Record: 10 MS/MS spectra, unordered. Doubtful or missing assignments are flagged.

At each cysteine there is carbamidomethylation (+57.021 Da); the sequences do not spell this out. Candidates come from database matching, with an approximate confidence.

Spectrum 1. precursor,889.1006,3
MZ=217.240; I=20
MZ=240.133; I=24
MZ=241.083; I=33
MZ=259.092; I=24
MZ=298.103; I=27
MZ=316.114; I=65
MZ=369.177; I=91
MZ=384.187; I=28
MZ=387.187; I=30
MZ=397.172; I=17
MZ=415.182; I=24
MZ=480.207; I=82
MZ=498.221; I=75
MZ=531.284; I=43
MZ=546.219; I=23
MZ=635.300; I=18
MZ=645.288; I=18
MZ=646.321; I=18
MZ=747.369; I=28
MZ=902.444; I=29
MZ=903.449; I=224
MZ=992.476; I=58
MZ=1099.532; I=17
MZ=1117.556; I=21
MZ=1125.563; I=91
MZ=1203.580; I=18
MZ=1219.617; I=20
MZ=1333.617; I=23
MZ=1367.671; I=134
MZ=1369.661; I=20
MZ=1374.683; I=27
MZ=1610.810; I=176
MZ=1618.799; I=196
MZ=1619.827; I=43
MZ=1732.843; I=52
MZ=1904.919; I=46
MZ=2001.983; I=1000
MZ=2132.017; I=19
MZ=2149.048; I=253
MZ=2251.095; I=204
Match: no peptide assigned

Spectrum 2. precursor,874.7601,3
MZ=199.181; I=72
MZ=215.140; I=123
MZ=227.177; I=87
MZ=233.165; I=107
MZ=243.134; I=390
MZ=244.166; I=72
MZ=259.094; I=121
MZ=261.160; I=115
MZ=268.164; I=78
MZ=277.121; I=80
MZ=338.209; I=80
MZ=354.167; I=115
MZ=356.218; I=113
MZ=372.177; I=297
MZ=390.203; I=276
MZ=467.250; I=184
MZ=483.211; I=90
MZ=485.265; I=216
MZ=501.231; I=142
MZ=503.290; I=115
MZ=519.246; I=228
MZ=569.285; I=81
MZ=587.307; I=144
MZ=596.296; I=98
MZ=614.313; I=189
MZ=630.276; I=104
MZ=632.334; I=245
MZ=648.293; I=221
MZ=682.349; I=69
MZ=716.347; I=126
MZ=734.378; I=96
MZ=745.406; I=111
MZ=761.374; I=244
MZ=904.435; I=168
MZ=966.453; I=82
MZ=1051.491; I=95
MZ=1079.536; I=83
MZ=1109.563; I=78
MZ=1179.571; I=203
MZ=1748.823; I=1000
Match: none found

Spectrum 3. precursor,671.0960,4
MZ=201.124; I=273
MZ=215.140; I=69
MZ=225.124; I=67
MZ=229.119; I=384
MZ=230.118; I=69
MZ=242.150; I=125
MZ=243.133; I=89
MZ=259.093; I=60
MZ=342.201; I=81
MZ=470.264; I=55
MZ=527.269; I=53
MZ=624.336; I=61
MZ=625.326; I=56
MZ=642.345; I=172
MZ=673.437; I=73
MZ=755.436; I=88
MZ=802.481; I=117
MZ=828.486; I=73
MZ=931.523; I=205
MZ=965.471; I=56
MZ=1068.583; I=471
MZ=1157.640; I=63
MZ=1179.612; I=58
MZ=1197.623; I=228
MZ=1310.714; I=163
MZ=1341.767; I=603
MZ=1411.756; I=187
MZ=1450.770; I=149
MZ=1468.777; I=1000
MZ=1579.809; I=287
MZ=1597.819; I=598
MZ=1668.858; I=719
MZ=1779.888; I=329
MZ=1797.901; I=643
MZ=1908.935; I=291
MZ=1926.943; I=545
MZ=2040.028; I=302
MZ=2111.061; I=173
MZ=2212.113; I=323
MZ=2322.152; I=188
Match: none found

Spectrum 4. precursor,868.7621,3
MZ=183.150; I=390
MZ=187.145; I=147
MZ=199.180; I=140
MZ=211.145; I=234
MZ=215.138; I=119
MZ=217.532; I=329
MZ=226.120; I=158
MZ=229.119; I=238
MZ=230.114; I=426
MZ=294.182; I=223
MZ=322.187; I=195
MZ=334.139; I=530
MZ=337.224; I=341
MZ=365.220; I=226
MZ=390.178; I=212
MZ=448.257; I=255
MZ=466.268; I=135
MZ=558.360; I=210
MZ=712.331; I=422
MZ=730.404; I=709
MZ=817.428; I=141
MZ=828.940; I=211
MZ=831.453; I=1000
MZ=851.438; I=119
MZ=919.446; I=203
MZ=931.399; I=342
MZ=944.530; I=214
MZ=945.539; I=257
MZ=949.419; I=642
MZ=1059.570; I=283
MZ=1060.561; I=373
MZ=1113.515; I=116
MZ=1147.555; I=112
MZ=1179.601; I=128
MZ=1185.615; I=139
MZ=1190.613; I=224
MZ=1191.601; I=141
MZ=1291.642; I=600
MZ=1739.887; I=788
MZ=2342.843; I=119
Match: LTLM[+15.9949]CDQAPGPITMDLTGDLNALK (probable)
Cleavages seen: 9 of 23
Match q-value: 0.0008
Identified fragments: y5 at 558.360 | y7 at 730.404 | y8 at 831.453 | y9 at 944.530 | y10 at 1059.570 | y11 at 1190.613 | y12 at 1291.642 | b2 at 215.138 | b8 at 949.419 | b8-18 at 931.399 | a2 at 187.145 | APG internal at 226.120 | PGPI internal at 365.220 | PGPIT internal at 466.268

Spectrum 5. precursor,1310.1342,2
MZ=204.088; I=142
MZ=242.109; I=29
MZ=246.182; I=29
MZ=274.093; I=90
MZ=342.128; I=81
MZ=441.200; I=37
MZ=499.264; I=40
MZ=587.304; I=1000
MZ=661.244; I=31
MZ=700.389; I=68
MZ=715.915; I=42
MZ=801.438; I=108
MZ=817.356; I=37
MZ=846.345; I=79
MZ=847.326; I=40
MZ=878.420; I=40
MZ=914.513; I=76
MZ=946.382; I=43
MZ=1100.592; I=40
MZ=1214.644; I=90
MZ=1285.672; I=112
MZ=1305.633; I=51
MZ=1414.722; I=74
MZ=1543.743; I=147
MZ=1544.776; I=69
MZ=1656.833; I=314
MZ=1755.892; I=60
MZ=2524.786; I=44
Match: ETAFDNWVIEEANWLTLPEDVK (confident)
Cleavages seen: 12 of 21
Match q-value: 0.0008
Identified fragments: y2 at 246.182 | y5 at 587.304 | y6 at 700.389 | y7 at 801.438 | y8 at 914.513 | y9 at 1100.592 | y10 at 1214.644 | y11 at 1285.672 | y12 at 1414.722 | y13 at 1543.743 | y14 at 1656.833 | y15 at 1755.892 | b6-17 at 661.244 | b7-18 at 846.345 | b7-17 at 847.326 | b8-17 at 946.382 | PED internal at 342.128 | PEDV internal at 441.200

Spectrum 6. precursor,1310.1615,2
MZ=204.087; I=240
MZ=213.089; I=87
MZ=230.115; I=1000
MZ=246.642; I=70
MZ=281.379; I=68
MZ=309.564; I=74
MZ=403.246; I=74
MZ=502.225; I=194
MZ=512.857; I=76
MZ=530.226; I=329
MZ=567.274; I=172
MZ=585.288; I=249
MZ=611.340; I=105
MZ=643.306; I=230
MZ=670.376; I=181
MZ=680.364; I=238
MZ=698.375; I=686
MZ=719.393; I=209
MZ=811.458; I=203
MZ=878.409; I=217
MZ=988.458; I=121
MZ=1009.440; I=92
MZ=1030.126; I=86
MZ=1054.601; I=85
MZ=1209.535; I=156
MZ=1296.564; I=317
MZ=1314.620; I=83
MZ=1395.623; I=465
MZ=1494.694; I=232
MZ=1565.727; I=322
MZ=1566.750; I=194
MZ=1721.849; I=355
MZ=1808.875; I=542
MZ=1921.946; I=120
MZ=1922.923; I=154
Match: SPISEALISGVAVVSEAMTGETVEDK (probable)
Cleavages seen: 11 of 25
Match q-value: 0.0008
Identified fragments: y8 at 878.409 | y9 at 1009.440 | y11 at 1209.535 | y12 at 1296.564 | y13 at 1395.623 | y14 at 1494.694 | y15 at 1565.727 | y17 at 1721.849 | y18 at 1808.875 | y19 at 1921.946 | b6 at 585.288 | b7 at 698.375 | b8 at 811.458 | b6-18 at 567.274 | b7-18 at 680.364 | a7 at 670.376 | PISEAL internal at 611.340

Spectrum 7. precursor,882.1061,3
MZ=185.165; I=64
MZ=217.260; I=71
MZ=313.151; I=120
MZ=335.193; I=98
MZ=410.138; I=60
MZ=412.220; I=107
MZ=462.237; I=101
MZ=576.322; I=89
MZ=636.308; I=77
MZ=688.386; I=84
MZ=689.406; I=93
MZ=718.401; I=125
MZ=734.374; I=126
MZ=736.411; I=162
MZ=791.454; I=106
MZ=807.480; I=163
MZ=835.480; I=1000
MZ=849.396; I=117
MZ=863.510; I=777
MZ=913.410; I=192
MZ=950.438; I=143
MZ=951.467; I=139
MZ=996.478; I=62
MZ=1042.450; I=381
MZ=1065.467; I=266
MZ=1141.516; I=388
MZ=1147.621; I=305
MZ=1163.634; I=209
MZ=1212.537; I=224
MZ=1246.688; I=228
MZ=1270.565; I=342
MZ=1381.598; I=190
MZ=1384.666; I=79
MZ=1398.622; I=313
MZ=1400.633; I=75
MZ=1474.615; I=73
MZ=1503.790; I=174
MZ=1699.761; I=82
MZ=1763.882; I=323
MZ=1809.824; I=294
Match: LREVHTVPTNVQEVENYCSELK (probable)
Cleavages seen: 9 of 21
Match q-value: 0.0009
Identified fragments: y5 at 636.308 | y7 at 913.410 | y8 at 1042.450 | y9 at 1141.516 | y10 at 1270.565 | y11 at 1398.622 | y15 at 1809.824 | b6 at 736.411 | b7 at 835.480 | b10 at 1147.621 | b11 at 1246.688 | b13 at 1503.790 | y11-17 at 1381.598 | b6-18 at 718.401 | a7 at 807.480 | PTN internal at 313.151 | VPTN internal at 412.220

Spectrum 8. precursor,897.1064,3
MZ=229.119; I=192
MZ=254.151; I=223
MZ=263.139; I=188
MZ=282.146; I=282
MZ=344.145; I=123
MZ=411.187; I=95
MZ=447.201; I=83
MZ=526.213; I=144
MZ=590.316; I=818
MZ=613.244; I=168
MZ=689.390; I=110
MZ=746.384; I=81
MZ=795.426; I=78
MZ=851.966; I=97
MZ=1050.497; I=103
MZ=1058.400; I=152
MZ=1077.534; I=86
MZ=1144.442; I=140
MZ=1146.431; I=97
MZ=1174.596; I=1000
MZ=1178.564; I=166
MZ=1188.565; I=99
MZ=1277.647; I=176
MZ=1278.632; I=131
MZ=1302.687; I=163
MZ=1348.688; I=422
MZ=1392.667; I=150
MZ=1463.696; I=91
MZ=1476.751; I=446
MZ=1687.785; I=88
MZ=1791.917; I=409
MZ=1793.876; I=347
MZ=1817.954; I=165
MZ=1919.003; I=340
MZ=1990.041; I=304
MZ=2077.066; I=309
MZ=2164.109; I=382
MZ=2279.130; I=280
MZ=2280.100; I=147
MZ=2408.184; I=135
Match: [-17.0265]-QAVEDSSATDLLSSKPSSDVVPSASTK (confident)
Cleavages seen: 15 of 26
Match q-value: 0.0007
Identified fragments: y6 at 590.316 | y7 at 689.390 | y11 at 1077.534 | y12 at 1174.596 | y13 at 1302.687 | y15 at 1476.751 | y16^2 at 795.426 | y17^2 at 851.966 | y18 at 1817.954 | y19 at 1919.003 | y20 at 1990.041 | y21 at 2077.066 | y22 at 2164.109 | y23 at 2279.130 | y24 at 2408.184 | b3 at 282.146 | b4 at 411.187 | b5 at 526.213 | b6 at 613.244 | b21^2 at 1050.497 | a3 at 254.151 | VE internal at 229.119 | VED internal at 344.145

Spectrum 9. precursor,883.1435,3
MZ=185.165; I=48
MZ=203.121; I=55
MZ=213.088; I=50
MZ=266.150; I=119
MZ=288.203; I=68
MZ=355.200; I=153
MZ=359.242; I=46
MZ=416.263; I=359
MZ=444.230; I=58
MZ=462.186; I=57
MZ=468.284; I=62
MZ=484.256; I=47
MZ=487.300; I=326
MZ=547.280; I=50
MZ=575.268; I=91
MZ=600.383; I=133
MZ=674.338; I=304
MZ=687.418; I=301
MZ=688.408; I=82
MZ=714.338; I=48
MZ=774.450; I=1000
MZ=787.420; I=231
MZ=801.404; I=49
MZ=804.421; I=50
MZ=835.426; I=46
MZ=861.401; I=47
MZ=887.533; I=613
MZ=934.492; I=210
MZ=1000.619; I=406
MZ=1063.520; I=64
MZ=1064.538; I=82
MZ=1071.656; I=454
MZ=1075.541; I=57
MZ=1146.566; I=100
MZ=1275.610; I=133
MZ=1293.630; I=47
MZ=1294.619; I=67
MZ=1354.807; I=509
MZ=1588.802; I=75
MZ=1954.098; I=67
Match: MVACIVLFETEPSVALISSLAGALR (confident)
Cleavages seen: 16 of 24
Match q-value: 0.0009
Identified fragments: y2 at 288.203 | y3 at 359.242 | y4 at 416.263 | y5 at 487.300 | y6 at 600.383 | y7 at 687.418 | y8 at 774.450 | y9 at 887.533 | y10 at 1000.619 | y11 at 1071.656 | y14 at 1354.807 | b4 at 462.186 | b5 at 575.268 | b6 at 674.338 | b7 at 787.420 | b8 at 934.492 | b11 at 1293.630 | b10-18 at 1146.566 | b11-18 at 1275.610 | a2 at 203.121 | PSVA internal at 355.200 | VACI internal at 444.230 | PSVAL internal at 468.284

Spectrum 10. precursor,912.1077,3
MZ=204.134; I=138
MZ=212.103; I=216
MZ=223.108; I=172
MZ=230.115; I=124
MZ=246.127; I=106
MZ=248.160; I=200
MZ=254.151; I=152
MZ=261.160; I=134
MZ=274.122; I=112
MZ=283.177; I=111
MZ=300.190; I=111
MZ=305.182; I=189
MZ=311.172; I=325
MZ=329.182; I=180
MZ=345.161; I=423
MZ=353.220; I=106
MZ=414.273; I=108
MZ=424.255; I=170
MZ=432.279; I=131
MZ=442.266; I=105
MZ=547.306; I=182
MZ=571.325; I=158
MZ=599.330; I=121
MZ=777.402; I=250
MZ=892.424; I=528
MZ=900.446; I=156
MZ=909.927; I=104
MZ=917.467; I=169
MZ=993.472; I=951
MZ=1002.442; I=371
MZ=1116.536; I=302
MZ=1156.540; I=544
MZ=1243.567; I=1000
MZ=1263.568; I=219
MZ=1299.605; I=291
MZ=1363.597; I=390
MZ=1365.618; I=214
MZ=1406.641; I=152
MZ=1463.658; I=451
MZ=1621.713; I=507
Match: AASVLFVDNPVGTGYSYTDTEDALTK (confident)
Cleavages seen: 15 of 25
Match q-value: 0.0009
Identified fragments: y2 at 248.160 | y4 at 432.279 | y5 at 547.306 | y7 at 777.402 | y8 at 892.424 | y9 at 993.472 | y10 at 1156.540 | y11 at 1243.567 | y12 at 1406.641 | y13 at 1463.658 | y15 at 1621.713 | b3 at 230.115 | b4 at 329.182 | b5 at 442.266 | b9 at 917.467 | y4-18 at 414.273 | b3-18 at 212.103 | b4-18 at 311.172 | b5-18 at 424.255 | b6-18 at 571.325 | b9-17 at 900.446 | PVG internal at 254.151 | LF internal at 261.160 | SVL internal at 300.190

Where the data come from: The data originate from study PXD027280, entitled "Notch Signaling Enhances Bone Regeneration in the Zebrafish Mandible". In terms of species, the sample is from Danio rerio. Protein digestion was performed with trypsin. Data were collected on Q Exactive HF. Peaks come from MaxQuant's processed lists, in which most multiply charged fragments are given as 1+.